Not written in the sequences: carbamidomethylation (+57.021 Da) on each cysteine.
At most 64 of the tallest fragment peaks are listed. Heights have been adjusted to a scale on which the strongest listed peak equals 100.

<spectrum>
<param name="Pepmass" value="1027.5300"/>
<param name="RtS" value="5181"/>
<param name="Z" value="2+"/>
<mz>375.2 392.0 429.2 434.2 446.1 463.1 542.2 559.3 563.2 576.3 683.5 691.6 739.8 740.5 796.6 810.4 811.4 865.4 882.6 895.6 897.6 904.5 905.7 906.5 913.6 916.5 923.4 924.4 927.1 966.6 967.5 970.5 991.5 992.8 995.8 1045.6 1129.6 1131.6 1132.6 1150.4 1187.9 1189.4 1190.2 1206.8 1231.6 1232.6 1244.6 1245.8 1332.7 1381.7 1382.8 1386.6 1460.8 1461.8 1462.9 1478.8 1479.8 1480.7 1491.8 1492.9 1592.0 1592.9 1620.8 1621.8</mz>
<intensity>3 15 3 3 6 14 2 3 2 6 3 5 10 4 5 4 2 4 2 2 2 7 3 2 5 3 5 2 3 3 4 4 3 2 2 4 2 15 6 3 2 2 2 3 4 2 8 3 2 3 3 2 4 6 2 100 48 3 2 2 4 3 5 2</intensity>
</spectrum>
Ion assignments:
y(12): 1478.8
y(12) M+1: 1479.8
y(9): 1131.6
b(3): 392.0
b(4): 463.1
y(12)++: 739.8
y(10): 1244.6
y(7): 904.5
b(4)-NH3: 446.1
b(5): 576.3
b(8): 923.4
b(14): 1620.8
y(15)++: 913.6
y(13)++: 796.6
b(7): 810.4
y(13): 1592.0
y(16)++: 970.5
y(12)-H2O: 1460.8
y(11): 1381.7
y(13) M+1: 1592.9
b(3)-NH3: 375.2
b(5)-NH3: 559.3
y(11) M+1: 1382.8
y(7) M+1: 905.7
y(10) M+1: 1245.8
y(3): 434.2
y(4): 563.2
b(14) M+1: 1621.8
b(13) M+1: 1492.9
b(8) M+1: 924.4
b(13): 1491.8
b(7) M+1: 811.4
Candidate: NNYAIPHININNLEWTK, probability 99%
Modifications: none
Calculated monoisotopic mass: 2053.0381 Da
Bond coverage: 11 of 16
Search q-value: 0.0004
Protein match: Fructose-bisphosphate aldolase (fba, Q602D6)
Location: 16-32
Protein's organism: Mesomycoplasma hyopneumoniae
Observed mass: 2053.045 Da
Stretches of unproven order: N9-I10, N11-L13, W15-K17

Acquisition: The study's record names Mesomycoplasma hyopneumoniae 232 and Mycoplasma feriruminatoris. Sample conditions: strain: 232; material: cells; medium: Hayflick medium without glucose with 0.5% sodium pyruvate; time: 48 h growth. Proteins were subjected to digestion with trypsin. Note that the data were acquired on LTQ Orbitrap Velos with CID fragmentation. Fragments were measured at unit resolution, so match them within 0.5 m/z.